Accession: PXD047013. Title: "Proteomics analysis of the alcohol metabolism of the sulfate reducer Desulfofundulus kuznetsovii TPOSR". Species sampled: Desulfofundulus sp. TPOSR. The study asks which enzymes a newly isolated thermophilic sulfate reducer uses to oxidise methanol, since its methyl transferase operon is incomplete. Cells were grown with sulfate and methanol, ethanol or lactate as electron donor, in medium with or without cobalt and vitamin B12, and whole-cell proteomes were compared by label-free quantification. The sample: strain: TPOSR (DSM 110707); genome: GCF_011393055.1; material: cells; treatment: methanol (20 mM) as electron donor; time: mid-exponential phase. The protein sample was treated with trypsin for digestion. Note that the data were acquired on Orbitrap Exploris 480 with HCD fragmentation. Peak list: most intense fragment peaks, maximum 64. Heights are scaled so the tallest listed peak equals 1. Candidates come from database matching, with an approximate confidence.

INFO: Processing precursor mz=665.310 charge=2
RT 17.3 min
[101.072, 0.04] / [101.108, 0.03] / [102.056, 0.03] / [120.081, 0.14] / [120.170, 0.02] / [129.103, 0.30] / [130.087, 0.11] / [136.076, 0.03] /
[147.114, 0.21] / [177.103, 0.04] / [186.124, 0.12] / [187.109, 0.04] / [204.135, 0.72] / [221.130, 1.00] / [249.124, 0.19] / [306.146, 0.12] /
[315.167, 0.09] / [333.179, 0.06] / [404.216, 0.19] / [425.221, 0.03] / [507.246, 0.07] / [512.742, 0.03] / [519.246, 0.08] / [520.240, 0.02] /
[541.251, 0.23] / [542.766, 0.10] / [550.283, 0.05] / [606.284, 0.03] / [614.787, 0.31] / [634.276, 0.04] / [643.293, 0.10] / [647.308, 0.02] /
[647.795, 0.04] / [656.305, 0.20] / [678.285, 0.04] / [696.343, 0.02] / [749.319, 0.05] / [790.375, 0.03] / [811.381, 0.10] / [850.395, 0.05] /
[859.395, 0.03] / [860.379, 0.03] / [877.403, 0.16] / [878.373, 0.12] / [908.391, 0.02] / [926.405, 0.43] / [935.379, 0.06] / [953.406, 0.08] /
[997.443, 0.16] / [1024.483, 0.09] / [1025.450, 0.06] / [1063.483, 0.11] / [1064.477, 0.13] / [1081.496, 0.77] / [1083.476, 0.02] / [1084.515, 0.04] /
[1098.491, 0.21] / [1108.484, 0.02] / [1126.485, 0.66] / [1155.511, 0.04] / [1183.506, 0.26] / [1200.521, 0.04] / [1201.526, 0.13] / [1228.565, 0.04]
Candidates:
  TFGFSRDDAEGK - confident
PTMs: none; Chemical formula: C57H84N16O21; Monoisotopic mass: 1328.5997 Da; Explained intensity: 85%; Bonds covered: 11 of 11; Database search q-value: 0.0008; Neutral mass: 1328.605 Da; Cleavage: one end was not made by the enzyme; Residues the ladder does not order: none
Identified fragments: y(1) 147.114; y(2) 204.135; y(3) 333.179; y(4) 404.216; y(5) 519.246; y(6) 634.276; y(7) 790.375; y(8) 877.403; y(9) 1024.483; y(9)++ 512.742; y(10) 1081.496; y(10)++ 541.251; y(11) 1228.565; y(11)++ 614.787; b(2) 249.124; b(3) 306.146; b(6) 696.343; b(7) 811.381; b(8) 926.405; b(9) 997.443; b(10) 1126.485; b(11) 1183.506; y(1)-H2O 129.103; y(1)-NH3 130.087; y(2)-H2O 186.124; y(2)-NH3 187.109; y(3)-H2O 315.167; y(8)-H2O 859.395; y(8)-NH3 860.379; y(10)-H2O 1063.483; y(10)-NH3 1064.477; b(8)-H2O 908.391; b(10)-H2O 1108.484; a(2) 221.130; a(10) 1098.491; a(11) 1155.511; precursor-H2O++ 656.305; imm K 101.108; imm E 102.056; imm F 120.081